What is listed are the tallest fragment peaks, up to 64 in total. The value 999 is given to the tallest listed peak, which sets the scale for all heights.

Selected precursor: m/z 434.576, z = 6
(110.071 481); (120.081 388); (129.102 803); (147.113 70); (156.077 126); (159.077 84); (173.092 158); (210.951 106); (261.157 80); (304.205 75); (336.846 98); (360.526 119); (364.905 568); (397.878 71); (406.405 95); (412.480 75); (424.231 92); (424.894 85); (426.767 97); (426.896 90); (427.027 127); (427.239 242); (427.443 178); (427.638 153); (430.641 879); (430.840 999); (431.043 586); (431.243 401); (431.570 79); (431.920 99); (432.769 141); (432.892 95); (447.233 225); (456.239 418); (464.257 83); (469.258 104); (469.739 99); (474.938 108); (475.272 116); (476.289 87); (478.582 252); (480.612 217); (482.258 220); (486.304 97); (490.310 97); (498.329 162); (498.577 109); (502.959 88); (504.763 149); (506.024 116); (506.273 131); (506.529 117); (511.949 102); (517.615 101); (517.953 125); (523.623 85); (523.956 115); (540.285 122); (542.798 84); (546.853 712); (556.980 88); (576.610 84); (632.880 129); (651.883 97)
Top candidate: RRPKEEDPATGTGDPPRKKPTRL (fairly confident)
Molecular formula: C110H188N38O35 | Theoretical neutral mass: 2601.4099 Da | Explained intensity: 23% | Protein match: Ubiquitin carboxyl-terminal hydrolase 5 (USP5, P45974) | Residues: 77-99 | Protein's organism: Homo sapiens | Order not shown by the fragments: R1-D7, T10-T12, G13-D14, P16-K19, P20-L23
Fragment matches: 546.85 -> y9^2, 364.91 -> y9^3, 456.24 -> b7^2, 447.23 -> b7-18^2, 498.33 -> y8^2, 504.76 -> b8^2, 632.88 -> y11^2, 540.29 -> b9^2, 360.53 -> b9^3, 336.85 -> b8^3, 486.30 -> y4, 431.57 -> parent-18^6

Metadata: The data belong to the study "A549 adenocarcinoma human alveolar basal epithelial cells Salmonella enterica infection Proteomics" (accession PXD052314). Species in the dataset: Escherichia coli and Homo sapiens. Sample conditions: strain: A549; material: cells. No protease step here; the peptides were measured undigested. Instrument = Orbitrap Exploris 480; fragmentation = HCD.